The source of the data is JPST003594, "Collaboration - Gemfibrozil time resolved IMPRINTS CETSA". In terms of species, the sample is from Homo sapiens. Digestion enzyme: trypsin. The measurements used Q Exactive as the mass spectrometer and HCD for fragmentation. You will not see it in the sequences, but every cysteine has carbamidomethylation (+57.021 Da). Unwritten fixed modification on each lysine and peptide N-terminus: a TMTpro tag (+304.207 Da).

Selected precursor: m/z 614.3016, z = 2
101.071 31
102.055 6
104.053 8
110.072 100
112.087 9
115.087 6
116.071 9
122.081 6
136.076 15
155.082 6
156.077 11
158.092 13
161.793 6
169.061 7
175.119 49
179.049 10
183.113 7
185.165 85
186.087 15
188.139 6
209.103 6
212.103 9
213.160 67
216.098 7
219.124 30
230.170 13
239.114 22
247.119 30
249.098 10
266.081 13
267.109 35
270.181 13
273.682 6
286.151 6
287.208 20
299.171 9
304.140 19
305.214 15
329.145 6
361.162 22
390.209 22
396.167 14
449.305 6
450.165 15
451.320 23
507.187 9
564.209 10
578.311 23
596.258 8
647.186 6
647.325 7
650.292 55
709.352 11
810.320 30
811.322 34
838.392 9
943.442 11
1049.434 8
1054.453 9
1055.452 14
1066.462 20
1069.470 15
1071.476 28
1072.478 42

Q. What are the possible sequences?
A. TGDMESQR (0.95)

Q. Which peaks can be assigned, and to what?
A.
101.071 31 Q immonium
102.055 6 E immonium
104.053 8 M immonium
110.072 100 ?
112.087 9 R-NH3 immonium
115.087 6 ?
116.071 9 ?
122.081 6 ?
136.076 15 ?
155.082 6 ?
156.077 11 ?
158.092 13 y1-NH3
161.793 6 ?
169.061 7 ?
175.119 49 y1
179.049 10 ?
183.113 7 ?
185.165 85 ?
186.087 15 ?
188.139 6 ?
209.103 6 ?
212.103 9 ?
213.160 67 ?
216.098 7 ?
219.124 30 ?
230.170 13 ?
239.114 22 ?
247.119 30 ?
249.098 10 ?
266.081 13 ?
267.109 35 ?
270.181 13 ?
273.682 6 ?
286.151 6 y2-NH3
287.208 20 ?
299.171 9 ?
304.140 19 ?
305.214 15 intact tag
329.145 6 ?
361.162 22 ?
390.209 22 y3
396.167 14 ?
449.305 6 ?
450.165 15 ?
451.320 23 ?
507.187 9 ?
564.209 10 ?
578.311 23 b3
596.258 8 ?
647.186 6 ?
647.325 7 ?
650.292 55 y5
709.352 11 b4
810.320 30 ?
811.322 34 ?
838.392 9 b5
943.442 11 ?
1049.434 8 ?
1054.453 9 ?
1055.452 14 ?
1066.462 20 ?
1069.470 15 ?
1071.476 28 ?
1072.478 42 ?

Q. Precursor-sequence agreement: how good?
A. The calculated m/z equals 614.3016; accordingly, the error equals 0.0 ppm.

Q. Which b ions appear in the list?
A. b3, b4 and b5.

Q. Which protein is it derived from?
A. Tubulin-specific chaperone C (TBCC, Q15814), residues 13 to 20.

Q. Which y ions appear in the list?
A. y1, y3 and y5.